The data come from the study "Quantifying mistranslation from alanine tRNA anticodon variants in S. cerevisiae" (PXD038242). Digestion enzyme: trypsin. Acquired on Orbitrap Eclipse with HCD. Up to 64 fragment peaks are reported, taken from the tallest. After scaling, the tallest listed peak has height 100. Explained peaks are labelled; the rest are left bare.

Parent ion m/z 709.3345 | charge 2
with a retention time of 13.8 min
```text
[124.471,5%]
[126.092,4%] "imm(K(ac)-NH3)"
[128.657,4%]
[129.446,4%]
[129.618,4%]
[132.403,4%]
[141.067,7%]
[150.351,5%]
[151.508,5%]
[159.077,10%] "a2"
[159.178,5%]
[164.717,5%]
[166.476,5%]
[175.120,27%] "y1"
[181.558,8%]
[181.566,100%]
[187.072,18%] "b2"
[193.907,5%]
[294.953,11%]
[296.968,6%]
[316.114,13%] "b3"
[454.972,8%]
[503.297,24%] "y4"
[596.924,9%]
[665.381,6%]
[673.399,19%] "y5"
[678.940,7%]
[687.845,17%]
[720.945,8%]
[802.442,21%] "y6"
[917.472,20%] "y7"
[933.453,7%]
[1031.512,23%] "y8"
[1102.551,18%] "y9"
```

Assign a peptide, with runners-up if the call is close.
GEEANDEK(ac)TVQR
Est. probability: 99%

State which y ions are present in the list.
y1, y4, y5, y6, y7, y8 and y9.

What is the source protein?
Elongation factor 1 alpha-like protein (HBS1, P32769), residues 130 to 141.

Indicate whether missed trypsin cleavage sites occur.
Missed cleavages: none.